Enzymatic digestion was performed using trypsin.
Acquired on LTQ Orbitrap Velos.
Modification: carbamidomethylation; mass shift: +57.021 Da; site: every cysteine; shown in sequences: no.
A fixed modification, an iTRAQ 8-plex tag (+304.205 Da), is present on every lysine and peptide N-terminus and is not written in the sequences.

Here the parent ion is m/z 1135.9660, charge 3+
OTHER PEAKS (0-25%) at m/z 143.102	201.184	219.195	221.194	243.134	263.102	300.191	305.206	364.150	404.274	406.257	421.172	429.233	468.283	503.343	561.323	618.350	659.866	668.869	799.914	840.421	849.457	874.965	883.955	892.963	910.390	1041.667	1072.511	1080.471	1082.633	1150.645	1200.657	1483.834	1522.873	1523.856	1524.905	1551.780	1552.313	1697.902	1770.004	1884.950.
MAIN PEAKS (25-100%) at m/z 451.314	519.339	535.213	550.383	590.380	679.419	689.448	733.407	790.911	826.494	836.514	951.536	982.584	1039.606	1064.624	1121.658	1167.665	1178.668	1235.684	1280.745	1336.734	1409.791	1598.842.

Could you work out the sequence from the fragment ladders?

The precursor ion (m/z 1135.9660, charge 3+) has a neutral mass of 3404.876 Da.

The y ions, taken from the C-terminus, build up from water plus a proton (19.018):
y1 451.314: +432.296 = K(+304.21)
y2 550.383: +99.069 = V
y3 679.419: +129.036 = E
y4 826.494: +147.075 = F
y? 982.584: +156.090 = possibly R, or G + V
y? 1039.606: +57.022 = G
y? 1167.665: +128.059 = Q
y? 1280.745: +113.080 = L/I
y? 1409.791: +129.046 = E
y? 1522.873: +113.082 = L/I
MH+ - last y ion: 1883.01 = an unresolved gap

b-ion ladder, read starting at the N-terminus, from a single proton (1.007):
b1 406.257: +405.250 = T with the terminal +304.21
b2 519.339: +113.082 = L/I
b3 590.380: +71.041 = A
b4 689.448: +99.068 = V
b5 836.514: +147.066 = F
b6 951.536: +115.022 = D
b7 1064.624: +113.088 = L/I
b8 1121.658: +57.034 = G
b9 1178.668: +57.010 = G
b10 1235.684: +57.016 = G
b11 1336.734: +101.050 = T
b13 1598.842: +262.108 = possibly D + F
b14 1697.902: +99.060 = V

Across the two ladders, b 1697.902 to the complement of y 1522.873: 186.12 = possibly S + V

Result: TLAVFDLGGGT<gap 262.108>V<gap 186.12>LELQG<gap 156.090>FEVK, incomplete where a mass is shown. Mass does not tell L from I, so L stands for either.

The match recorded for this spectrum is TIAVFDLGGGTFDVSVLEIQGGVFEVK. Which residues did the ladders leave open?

262.108 = FD (calculated 262.095)
186.12 = SV (calculated 186.100)
156.090 = GV (calculated 156.090)
The whole peptide comes to 3404.869 Da, against 3404.876 measured.

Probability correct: 99%
Annotated peaks:
  243.13 int(LE)
  263.10 int(FD)
  300.19 int(SVL)
  364.15 int(TFD)
  406.26 b1
  421.17 int(GTFD)
  429.23 int(SVLE)
  451.31 y1
  519.34 b2
  550.38 y2
  590.38 b3
  679.42 y3
  689.45 b4
  826.49 y4
  836.51 b5
  951.54 b6
  982.58 y6
  1039.61 y7
  1064.62 b7
  1121.66 b8
  1150.65 y8-NH3
  1167.67 y8
  1178.67 b9
  1235.68 b10
  1280.75 y9
  1336.73 b11
  1409.79 y10
  1522.87 y11
  1598.84 b13
  1697.90 b14